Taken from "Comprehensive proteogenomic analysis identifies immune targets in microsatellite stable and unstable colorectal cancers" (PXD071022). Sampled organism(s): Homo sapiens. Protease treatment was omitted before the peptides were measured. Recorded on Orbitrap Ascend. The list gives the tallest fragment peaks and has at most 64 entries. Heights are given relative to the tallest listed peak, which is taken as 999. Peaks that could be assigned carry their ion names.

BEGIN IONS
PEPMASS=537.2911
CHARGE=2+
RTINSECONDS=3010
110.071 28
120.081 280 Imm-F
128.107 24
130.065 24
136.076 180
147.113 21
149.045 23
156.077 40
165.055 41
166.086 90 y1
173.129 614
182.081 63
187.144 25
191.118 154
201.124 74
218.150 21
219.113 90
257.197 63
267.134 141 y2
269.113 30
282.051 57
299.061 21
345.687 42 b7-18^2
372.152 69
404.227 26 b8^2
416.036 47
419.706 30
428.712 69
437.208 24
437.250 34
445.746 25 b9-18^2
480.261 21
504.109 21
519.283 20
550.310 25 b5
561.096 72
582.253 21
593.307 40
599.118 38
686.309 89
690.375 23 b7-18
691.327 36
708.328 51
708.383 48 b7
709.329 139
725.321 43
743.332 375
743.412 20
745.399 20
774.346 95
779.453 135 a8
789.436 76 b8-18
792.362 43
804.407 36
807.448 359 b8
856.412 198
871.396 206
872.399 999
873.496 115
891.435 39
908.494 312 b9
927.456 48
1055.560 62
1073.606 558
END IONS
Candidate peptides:
* RPPAQGTVTF [probable]
Modified residues: none | Elemental formula: C48H76N14O14 | Error: +1.0 ppm | Intensity explained: 23% | Bond coverage: 4 of 9 | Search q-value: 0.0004 | Organism: Homo sapiens | Residues whose order the peaks leave open: R1-Q5, G6-T7
Probable second peptide in the scan: FAIGSQVSEH [z=2] - y1 156.077, b2 219.113, y3 372.152, y6 686.309, y7 743.332, y8 856.412, y9 927.456